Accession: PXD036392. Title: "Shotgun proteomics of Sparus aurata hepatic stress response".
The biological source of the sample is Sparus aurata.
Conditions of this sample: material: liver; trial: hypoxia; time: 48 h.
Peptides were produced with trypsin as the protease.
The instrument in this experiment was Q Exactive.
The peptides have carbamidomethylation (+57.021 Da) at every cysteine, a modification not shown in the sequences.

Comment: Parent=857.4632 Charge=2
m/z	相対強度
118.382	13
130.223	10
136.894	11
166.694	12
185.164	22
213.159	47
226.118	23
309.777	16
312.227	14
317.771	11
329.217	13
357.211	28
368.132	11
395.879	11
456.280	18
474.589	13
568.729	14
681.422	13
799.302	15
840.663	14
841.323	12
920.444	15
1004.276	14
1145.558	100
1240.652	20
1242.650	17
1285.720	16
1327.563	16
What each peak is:
| m/z | ion |
|---|---|
| 920.444 | y8 |
| 1145.558 | y10 |
| 213.159 | b2 |
| 312.227 | b3 |
| 456.280 | b5 |
| 357.211 | y3-H2O |
| 185.164 | a2 |
| 226.118 | PQ internal |
Rank 1: VIVSGLPQSGSWQDLK
Match confidence: strong
Modifications: none | Elemental formula: C77H124N20O24 | Calculated monoisotopic mass: 1712.9097 Da | Intensity explained: 50% | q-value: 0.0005 | Protein's organism: Sparus aurata | Order not shown by the fragments: V1-I2, S4-G5, P7-Q8, S9-K16